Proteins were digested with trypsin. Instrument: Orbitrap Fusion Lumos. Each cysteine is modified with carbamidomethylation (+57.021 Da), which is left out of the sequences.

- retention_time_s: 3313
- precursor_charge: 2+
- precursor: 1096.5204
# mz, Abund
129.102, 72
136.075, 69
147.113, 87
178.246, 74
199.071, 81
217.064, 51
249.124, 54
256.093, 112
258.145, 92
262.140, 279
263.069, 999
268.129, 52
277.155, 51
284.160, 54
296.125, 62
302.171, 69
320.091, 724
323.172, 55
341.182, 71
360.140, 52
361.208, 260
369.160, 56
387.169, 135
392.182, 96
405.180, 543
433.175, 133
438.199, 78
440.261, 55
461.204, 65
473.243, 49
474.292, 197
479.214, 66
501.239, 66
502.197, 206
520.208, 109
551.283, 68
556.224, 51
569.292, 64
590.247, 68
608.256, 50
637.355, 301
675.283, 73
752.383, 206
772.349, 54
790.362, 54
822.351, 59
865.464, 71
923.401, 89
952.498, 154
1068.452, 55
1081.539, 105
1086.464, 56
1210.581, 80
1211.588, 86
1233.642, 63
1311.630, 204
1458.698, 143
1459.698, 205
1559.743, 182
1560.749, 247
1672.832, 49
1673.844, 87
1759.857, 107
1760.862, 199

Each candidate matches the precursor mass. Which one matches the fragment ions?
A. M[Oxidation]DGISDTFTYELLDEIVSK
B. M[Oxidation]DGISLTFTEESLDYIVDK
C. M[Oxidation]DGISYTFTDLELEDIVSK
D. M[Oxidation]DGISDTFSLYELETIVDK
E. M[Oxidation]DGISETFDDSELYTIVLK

The answer is M[Oxidation]DGISLTFTEESLDYIVDK, option B. b and y ions matched in the spectrum: 7 for A, 19 for B, 7 for C, 10 for D and 7 for E.

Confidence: very high
Interpreted peaks: b2 (263.07); b3 (320.09); a4 (405.18); y5 (637.36); y2 (262.14); y3 (361.21); y13 M+1 (1560.75); y6 (752.38); b5-H2O (502.20); y12 M+1 (1459.70); y11 (1311.63); y15 M+1 (1760.86); y4 (474.29); y13 (1559.74); y8 (952.50); y12 (1458.70); b4 (433.18); b3-CH4SO (256.09); b5 (520.21); y15 (1759.86); y9 (1081.54); LDY internal (392.18); GIS internal (258.15); y14 M+1 (1673.84); y1 (147.11); y10 M+1 (1211.59); b2-CH4SO (199.07); y10 (1210.58); y1-H2O (129.10); y7 (865.46); immonium Y (136.08); SLT internal (302.17); TFTE internal (479.21); b6-CH4SO (569.29); TF internal (249.12); SLT-H2O internal (284.16); TEE internal (360.14); YI internal (277.16); y14 (1672.83)